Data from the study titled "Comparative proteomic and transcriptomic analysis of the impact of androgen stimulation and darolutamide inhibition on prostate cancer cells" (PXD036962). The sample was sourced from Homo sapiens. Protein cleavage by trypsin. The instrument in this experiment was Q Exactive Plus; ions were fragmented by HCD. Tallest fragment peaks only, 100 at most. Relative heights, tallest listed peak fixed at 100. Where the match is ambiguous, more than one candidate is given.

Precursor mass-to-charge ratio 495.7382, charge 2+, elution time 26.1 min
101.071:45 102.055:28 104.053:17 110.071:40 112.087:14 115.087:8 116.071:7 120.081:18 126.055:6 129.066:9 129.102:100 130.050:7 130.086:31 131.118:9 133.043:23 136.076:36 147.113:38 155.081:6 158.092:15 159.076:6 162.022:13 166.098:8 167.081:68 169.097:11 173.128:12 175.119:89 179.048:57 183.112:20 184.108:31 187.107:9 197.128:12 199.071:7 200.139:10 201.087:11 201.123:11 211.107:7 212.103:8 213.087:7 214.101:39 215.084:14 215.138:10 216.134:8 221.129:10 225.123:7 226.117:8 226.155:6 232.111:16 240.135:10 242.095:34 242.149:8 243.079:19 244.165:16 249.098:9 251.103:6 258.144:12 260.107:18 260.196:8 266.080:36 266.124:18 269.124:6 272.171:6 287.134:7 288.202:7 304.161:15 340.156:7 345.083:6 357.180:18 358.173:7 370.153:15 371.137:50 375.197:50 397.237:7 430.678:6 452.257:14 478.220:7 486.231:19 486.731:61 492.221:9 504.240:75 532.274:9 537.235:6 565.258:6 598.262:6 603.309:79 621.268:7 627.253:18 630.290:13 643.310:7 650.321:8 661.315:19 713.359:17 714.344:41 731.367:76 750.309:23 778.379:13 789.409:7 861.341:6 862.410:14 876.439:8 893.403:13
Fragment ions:
* 175.119 = y1 +R
* 288.202 = y2 +L
* 603.309 = y5 +DAE
* 731.367 = y6 +Q
* 862.410 = y7 +M
* 260.107 = b2 +QM
* 158.092 = y1-NH3
* 713.359 = y6-H2O
* 714.344 = y6-NH3
* 357.180 = y6-H2O++
* 242.095 = b2-H2O
* 243.079 = b2-NH3
* 370.153 = b3-H2O
* 371.137 = b3-NH3
* 101.071 = a1
* 232.111 = a2
* 486.731 = parent-H2O++
* 102.055 = imm(E)
* 104.053 = imm(M)
* 112.087 = imm(R-NH3)
What it could be: {"QMQDAELR": 0.75, "something unlisted": 0.25}
Measured neutral mass: 989.462 Da